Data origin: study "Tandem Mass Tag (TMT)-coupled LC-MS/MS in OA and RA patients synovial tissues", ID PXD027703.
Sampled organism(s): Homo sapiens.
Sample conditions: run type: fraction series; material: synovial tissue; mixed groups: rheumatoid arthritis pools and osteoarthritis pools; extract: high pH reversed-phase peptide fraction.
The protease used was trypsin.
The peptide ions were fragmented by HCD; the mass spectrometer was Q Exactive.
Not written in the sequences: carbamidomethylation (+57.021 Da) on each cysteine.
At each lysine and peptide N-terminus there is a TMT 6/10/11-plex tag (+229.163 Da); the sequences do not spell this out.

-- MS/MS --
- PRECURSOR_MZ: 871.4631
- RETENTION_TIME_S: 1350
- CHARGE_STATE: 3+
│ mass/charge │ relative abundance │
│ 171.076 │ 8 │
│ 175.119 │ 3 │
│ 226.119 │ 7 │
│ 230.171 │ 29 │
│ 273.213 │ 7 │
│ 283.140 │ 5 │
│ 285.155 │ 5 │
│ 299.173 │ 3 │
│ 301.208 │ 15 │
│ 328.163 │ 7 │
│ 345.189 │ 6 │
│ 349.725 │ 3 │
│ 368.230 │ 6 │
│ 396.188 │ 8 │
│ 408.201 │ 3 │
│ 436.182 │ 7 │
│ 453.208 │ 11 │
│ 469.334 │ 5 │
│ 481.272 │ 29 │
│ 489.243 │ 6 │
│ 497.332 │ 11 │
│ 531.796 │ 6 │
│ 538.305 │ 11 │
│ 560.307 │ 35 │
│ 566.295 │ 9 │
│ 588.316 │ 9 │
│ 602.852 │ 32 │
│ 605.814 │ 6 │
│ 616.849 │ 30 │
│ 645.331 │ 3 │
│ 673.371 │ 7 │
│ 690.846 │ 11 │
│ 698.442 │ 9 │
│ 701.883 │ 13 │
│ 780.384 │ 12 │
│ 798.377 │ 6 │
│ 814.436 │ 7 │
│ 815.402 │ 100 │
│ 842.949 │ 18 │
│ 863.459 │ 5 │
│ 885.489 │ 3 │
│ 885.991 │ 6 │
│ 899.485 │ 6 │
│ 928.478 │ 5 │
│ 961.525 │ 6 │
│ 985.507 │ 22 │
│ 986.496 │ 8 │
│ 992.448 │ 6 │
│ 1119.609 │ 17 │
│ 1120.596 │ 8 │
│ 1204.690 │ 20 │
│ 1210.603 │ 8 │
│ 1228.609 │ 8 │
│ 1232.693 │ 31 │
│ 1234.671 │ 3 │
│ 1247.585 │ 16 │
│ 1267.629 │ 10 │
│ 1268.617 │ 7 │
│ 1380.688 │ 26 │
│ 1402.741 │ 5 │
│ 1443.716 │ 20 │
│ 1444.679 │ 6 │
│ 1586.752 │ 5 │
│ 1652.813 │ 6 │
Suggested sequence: no confident match
Precursor neutral mass: 2611.367 Da